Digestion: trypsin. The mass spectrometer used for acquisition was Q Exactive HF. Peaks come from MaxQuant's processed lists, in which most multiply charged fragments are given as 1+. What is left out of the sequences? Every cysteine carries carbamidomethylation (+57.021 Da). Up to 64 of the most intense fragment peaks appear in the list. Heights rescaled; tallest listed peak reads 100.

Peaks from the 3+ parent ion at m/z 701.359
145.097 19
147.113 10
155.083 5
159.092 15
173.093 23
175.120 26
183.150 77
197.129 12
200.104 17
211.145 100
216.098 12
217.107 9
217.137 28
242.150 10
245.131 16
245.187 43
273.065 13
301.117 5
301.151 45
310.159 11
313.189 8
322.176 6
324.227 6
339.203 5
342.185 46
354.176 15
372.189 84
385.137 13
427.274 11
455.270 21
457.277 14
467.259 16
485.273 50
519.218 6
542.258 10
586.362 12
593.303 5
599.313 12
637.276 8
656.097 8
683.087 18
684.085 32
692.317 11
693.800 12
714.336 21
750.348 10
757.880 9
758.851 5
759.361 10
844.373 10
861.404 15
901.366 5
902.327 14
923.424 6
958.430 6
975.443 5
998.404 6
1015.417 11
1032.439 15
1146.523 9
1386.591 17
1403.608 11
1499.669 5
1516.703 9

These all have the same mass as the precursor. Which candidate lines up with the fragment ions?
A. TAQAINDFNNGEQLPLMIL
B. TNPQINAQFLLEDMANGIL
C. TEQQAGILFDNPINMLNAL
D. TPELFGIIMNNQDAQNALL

TAQAINDFNNGEQLPLMIL (A).

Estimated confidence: 99%
Fragment annotation:
* 245.187 = y2
* 586.362 = y5
* 173.093 = b2
* 301.151 = b3
* 372.189 = b4
* 485.273 = b5
* 599.313 = b6
* 714.336 = b7
* 861.404 = b8
* 975.443 = b9
* 1146.523 = b11
* 1403.608 = b13
* 1516.703 = b14
* 155.083 = b2-H2O
* 354.176 = b4-H2O
* 467.259 = b5-H2O
* 844.373 = b8-NH3
* 958.430 = b9-NH3
* 1386.591 = b13-NH3
* 1499.669 = b14-NH3
* 145.097 = a2
* 457.277 = a5
* 301.117 = internal NGE
* 313.189 = internal QAI
* 324.227 = internal LPL
* 339.203 = internal QLP
* 342.185 = internal PLM
* 455.270 = internal LPLM